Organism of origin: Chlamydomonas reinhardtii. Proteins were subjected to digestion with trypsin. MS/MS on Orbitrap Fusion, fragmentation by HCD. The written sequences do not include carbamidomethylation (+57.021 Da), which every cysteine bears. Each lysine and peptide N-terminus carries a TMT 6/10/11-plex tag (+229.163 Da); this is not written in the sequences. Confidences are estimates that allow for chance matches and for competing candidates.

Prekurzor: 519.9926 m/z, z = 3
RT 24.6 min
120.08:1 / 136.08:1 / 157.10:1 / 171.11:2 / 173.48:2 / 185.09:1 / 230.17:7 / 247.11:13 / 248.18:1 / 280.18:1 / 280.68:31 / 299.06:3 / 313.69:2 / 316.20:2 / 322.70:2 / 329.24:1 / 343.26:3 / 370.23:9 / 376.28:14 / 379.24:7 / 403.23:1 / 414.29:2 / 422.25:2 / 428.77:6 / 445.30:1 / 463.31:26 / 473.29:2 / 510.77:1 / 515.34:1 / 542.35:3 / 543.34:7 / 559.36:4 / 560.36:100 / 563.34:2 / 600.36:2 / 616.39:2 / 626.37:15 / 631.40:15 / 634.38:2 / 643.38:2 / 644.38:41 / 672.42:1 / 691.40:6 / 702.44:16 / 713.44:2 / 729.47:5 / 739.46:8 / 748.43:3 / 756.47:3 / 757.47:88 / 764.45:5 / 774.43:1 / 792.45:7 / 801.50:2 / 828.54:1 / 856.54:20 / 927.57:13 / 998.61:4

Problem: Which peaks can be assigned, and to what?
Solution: 376.28 is y1 +K, 463.31 is y2 +S, 560.36 is y3 +P, 280.68 is y3++, 631.40 is y4 +A, 316.20 is y4++, 702.44 is y5 +A, 801.50 is y6 +V, 343.26 is b1 +L, 414.29 is b2 +A, 543.34 is b3 +E, 644.38 is b4 +T, 757.47 is b5 +L, 856.54 is b6 +V, 927.57 is b7 +A, 998.61 is b8 +A, 445.30 is y2-H2O, 542.35 is y3-H2O, 626.37 is b4-H2O, 739.46 is b5-H2O, 515.34 is a3, 616.39 is a4, 729.47 is a5, 828.54 is a6, 157.10 is PS-CO internal, 171.11 is VA internal, 185.09 is PS internal, 230.17 is whole tag

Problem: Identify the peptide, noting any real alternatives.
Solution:
#1 LAETLVAAPSK	0.99

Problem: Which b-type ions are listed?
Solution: b1, b2, b3, b4, b5, b6, b7 and b8.